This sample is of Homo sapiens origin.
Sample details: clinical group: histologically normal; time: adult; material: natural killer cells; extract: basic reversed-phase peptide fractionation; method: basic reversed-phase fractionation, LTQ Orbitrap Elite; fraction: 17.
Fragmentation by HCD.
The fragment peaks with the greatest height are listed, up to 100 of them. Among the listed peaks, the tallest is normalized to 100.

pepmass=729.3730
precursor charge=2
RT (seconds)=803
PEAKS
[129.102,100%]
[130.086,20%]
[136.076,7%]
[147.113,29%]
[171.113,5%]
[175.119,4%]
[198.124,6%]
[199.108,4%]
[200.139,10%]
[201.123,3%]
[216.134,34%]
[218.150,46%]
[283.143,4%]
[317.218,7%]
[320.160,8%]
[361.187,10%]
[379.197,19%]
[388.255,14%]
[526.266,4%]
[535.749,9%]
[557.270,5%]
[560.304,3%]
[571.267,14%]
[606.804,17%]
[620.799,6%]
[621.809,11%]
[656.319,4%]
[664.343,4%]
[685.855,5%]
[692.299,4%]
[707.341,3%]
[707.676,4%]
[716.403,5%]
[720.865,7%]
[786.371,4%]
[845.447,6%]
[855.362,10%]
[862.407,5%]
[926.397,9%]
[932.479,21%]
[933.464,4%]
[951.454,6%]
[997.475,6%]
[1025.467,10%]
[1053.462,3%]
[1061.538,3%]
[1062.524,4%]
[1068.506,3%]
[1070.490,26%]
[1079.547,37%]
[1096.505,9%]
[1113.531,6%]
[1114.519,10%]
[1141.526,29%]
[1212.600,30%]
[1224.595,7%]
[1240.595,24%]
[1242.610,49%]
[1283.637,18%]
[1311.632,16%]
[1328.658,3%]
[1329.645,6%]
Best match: SKYFSERGDAVAK
ID confidence: confident
Mods: none; Elemental formula: C64H100N18O21; Precursor error: +0.3 ppm; Explained intensity: 83%; Bond coverage: 11 of 12; Species: Homo sapiens; Neutral mass: 1456.731 Da; Stretches of unproven order: G8-D9
Labelled peaks:
y1-H2O: 129.102
y11: 1242.610
y2: 218.150
y10: 1079.547
b2: 216.134
a11: 1212.600
b10: 1141.526
y1: 147.113
b9: 1070.490
b11: 1240.595
y9: 932.479
y1-NH3: 130.086
b3: 379.197
a12: 1283.637
b12: 1311.632
y4: 388.255
b10(2+): 571.267
y11(2+): 621.809
b3-H2O: 361.187
y2-H2O: 200.139
b9(2+): 535.749
imm(Y): 136.076
y11-H2O: 1224.595
y3: 317.218
parent-NH3(2+): 720.865
b2-H2O: 198.124
a10: 1113.531
y8: 845.447
b11(2+): 620.799
y12(2+): 685.855
internal AV: 171.113
y7: 716.403
b4: 526.266
y10-NH3: 1062.524
b2-NH3: 199.108
b12(2+): 656.319
b9-NH3: 1053.462
y10-H2O: 1061.538
y6: 560.304
y2-NH3: 201.123